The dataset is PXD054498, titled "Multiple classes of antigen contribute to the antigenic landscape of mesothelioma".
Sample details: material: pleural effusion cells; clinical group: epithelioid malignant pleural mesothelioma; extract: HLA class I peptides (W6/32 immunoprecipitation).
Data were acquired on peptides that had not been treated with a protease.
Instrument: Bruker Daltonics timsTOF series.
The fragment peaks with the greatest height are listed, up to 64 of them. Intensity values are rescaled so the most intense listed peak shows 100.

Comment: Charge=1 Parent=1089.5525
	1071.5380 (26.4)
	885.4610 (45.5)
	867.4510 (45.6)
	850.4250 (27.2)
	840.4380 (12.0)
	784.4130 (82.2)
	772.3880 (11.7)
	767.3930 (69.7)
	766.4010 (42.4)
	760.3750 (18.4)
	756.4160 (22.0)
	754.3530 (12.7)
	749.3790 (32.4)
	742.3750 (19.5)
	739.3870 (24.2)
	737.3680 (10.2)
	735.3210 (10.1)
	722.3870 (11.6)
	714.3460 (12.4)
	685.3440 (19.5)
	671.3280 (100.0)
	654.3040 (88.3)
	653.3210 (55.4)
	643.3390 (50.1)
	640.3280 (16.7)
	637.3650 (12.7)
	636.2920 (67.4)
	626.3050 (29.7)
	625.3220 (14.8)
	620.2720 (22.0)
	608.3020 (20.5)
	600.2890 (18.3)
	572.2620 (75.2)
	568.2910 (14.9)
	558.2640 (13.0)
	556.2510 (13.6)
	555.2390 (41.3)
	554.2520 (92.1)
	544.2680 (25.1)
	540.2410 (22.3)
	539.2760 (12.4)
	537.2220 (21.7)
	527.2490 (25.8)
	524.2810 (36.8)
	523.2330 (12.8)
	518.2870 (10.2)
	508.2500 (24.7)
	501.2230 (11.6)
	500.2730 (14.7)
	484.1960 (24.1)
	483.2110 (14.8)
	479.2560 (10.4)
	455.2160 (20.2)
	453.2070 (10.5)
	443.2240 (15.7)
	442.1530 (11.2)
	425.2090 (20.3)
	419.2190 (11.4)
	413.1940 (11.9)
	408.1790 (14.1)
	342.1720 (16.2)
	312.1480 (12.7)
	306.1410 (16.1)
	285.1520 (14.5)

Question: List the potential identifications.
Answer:
1. ESIGNAVLTW (99%)

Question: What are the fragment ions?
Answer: 285.1520 -> internal IGN | 306.1410 -> y2 | 342.1720 -> internal GNAV | 419.2190 -> y3 | 483.2110 -> b5-H2O | 484.1960 -> b5-NH3 | 500.2730 -> y4-H2O | 501.2230 -> b5 | 518.2870 -> y4 | 544.2680 -> a6 | 554.2520 -> b6-H2O | 555.2390 -> b6-NH3 | 556.2510 -> b6-NH3 M+1 | 572.2620 -> b6 | 643.3390 -> a7 | 653.3210 -> b7-H2O | 654.3040 -> b7-NH3 | 671.3280 -> b7 | 685.3440 -> y6-H2O | 742.3750 -> y7-H2O | 756.4160 -> a8 | 760.3750 -> y7 | 766.4010 -> b8-H2O | 767.3930 -> b8-NH3 | 784.4130 -> b8 | 867.4510 -> b9-H2O | 885.4610 -> b9 | 1071.5380 -> precursor-H2O

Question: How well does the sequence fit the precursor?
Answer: From the calculated m/z, 1089.5575, an error of -4.6 ppm follows.

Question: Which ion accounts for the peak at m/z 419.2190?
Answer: Ion y3 is the peak at m/z 419.2190: the last 3 residues (LTW), charge 1+.